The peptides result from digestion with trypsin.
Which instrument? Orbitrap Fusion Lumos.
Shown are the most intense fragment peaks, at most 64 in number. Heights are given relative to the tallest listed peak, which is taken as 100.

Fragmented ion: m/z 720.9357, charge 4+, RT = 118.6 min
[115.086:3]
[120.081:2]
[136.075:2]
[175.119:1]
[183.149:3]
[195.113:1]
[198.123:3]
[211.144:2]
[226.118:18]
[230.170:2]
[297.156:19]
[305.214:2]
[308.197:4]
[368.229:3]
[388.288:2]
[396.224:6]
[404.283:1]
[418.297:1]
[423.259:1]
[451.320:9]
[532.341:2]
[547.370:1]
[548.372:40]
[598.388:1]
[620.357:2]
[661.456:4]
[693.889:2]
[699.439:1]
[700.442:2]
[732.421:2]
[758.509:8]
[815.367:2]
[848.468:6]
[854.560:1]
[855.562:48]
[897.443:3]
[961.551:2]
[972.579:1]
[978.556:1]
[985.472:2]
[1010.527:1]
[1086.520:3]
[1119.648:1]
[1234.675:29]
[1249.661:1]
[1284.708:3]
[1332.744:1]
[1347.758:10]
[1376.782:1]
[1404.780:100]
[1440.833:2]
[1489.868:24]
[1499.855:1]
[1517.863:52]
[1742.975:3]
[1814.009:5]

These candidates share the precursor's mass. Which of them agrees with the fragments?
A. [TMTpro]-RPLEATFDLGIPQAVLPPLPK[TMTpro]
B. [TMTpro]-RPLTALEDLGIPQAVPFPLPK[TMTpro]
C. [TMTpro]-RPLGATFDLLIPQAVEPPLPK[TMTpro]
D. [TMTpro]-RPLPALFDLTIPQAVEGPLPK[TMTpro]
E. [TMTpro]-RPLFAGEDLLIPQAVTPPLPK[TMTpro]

A ([TMTpro]-RPLEATFDLGIPQAVLPPLPK[TMTpro]). Matches (b and y ions) = 13 for A, 5 for B, 5 for C, 4 for D and 5 for E.

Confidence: secure, 99%
Peak annotations: 451.320 (y_1), 548.372 (y_2), 661.456 (y_3), 758.509 (y_4), 855.562 (y_5), 972.579 (b_6), 1119.648 (b_7), 1234.675 (b_8), 1347.758 (b_9), 1404.780 (b_10), 1517.863 (b_11), 1742.975 (b_13), 1814.009 (b_14), 693.889 (b_10-H2O++), 1499.855 (b_11-H2O), 1376.782 (a_10), 1489.868 (a_11), 183.149 (internal-PL-CO), 195.113 (internal-PP), 198.123 (internal-PQ-CO), 211.144 (internal-PL), 226.118 (internal-PQ), 297.156 (internal-PQA), 308.197 (internal-LPP), 396.224 (internal-GIPQ), 120.081 (immonium F), 305.214 (intact tag)